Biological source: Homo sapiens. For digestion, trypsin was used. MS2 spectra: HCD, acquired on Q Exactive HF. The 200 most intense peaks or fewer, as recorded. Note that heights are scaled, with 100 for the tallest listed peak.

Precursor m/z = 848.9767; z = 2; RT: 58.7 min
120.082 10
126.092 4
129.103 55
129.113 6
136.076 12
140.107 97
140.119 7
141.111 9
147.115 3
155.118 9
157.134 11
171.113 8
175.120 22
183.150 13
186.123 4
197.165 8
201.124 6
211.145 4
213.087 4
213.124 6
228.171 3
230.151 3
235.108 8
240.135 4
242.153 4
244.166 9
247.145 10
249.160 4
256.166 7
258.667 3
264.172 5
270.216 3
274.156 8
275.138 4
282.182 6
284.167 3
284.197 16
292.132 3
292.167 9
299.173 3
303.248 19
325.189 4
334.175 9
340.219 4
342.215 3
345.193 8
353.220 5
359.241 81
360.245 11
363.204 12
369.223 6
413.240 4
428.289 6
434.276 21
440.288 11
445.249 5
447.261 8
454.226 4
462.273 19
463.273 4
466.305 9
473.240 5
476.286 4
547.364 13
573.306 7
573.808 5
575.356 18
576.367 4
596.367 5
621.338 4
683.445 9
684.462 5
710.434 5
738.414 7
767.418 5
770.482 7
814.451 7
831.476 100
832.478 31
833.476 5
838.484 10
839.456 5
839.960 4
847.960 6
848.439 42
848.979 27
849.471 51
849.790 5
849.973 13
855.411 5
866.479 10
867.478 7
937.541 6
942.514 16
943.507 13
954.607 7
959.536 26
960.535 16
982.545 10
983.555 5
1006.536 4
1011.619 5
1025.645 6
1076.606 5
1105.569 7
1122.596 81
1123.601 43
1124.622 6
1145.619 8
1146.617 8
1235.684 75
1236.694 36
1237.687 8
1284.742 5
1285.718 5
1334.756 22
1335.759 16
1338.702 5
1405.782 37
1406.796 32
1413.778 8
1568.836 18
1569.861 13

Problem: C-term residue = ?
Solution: Arginine, written R.

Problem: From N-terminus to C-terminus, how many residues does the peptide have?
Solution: Length: 13 residues.

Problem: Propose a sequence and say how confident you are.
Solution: {"KYAVLYQPLFDK[Propionyl]R": "90%"}

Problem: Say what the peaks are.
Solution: immonium F at 120.082, immonium R at 129.113, immonium Y at 136.076, int(AV) at 171.113, y1 at 175.120, int(PL-CO) at 183.150, int(PL) at 211.145, int(YA) at 235.108, a2 at 264.172, b2-H2O at 274.156, b2-NH3 at 275.138, int(AVL) at 284.197, int(YQ) at 292.132, b2 at 292.167, int(YAV) at 334.175, y2-NH3 at 342.215, b3-H2O at 345.193, y2 at 359.241, y2 isotope at 360.245, b3 at 363.204, a4 at 434.276, b4-NH3 at 445.249, int(YAVL) at 447.261, b4 at 462.273, b4 isotope at 463.273, int(PLFD) at 473.240, a5 at 547.364, b5 at 575.356, y4 at 621.338, b6 at 738.414, y6-NH3 at 814.451, y6 at 831.476, y6 isotope at 832.478, y6 2nd isotope at 833.476, a7 at 838.484, prec(2+) at 848.979, b7 at 866.479, b7 isotope at 867.478, y7-NH3 at 942.514, y7 at 959.536, y7 isotope at 960.535, b9 at 1076.606, y8-NH3 at 1105.569, y8 at 1122.596, y8 isotope at 1123.601, y9 at 1235.684, y9 isotope at 1236.694, y9 2nd isotope at 1237.687, y10 at 1334.756, y10 isotope at 1335.759, b11 at 1338.702, y11 at 1405.782, y11 isotope at 1406.796

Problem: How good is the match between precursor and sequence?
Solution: Theoretical m/z 848.9747; mass error +2.4 ppm.

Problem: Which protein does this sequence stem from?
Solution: Nucleosome assembly protein 1-like 1 (NAP1L1, P55209), residues 105 to 117.

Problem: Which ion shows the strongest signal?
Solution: The peak at m/z 831.476 belongs to y6, i.e. the last 6 residues (PLFDKR), charge 1+.

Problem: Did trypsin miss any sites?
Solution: 1, located after K1.